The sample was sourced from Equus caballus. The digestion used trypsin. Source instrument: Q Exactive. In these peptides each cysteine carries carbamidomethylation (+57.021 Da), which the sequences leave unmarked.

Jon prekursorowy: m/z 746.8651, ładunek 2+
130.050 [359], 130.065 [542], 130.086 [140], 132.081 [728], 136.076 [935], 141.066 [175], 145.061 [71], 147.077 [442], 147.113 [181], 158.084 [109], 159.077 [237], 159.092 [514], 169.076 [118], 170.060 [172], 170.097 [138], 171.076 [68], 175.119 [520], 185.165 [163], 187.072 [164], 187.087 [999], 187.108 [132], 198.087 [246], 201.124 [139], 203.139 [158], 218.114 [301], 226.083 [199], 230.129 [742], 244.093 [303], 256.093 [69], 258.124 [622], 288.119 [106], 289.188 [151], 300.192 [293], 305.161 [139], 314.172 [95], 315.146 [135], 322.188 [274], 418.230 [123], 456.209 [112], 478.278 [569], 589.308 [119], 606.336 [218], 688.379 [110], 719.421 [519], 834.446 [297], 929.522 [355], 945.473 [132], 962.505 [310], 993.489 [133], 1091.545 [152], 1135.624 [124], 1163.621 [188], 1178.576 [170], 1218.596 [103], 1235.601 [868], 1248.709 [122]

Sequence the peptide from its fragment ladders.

The precursor, m/z 746.8651 with charge state 2+, has neutral mass 1491.716 Da.

Here is the y series, read from the C-terminus and starting from water plus a proton (19.018):
y1 175.119: +156.101 = R
y2 322.188: +147.069 = F
y ion 478.278: +156.090 = a gap, perhaps R, or G + V
y ion 606.336: +128.058 = Q
y ion 719.421: +113.085 = L/I
y ion 834.446: +115.025 = D
y ion 962.505: +128.059 = Q
y ion 1091.545: +129.040 = E
y ion 1178.576: +87.031 = S
y ion 1235.601: +57.025 = G
Beyond the last y ion, up to the whole peptide (MH+): 257.12 = a gap, perhaps A + W, or E + K

Here is the b series, read from the N-terminus and starting from a proton (1.007):
b2 258.124: +257.117 = a gap, perhaps A + W, or E + Q
b3 315.146: +57.022 = G

Reading, N- to C-terminus: (257.117 Da)GSEQDLQ(156.090 Da)FR (unresolved stretches are given as masses). Leu and Ile weigh the same, so both are written L.

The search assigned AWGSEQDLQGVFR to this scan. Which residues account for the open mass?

Gap 257.117 -> AW (257.116)
Gap 156.090 -> GV (156.090)
Calculated mass 1491.711 Da; observed 1491.716 Da.

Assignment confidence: 0.98
Identified fragments: internal-GS = 145.061; immonium W = 159.092; y1 = 175.119; a2 = 230.129; internal-QD = 244.093; b2 = 258.124; y2-NH3 = 305.161; b3 = 315.146; y2 = 322.188; y4 = 478.278; y5-NH3 = 589.308; y5 = 606.336; y6 = 719.421; y7 = 834.446; y8-NH3 = 945.473; y8 = 962.505; y9 = 1091.545; y10 = 1178.576; y11 = 1235.601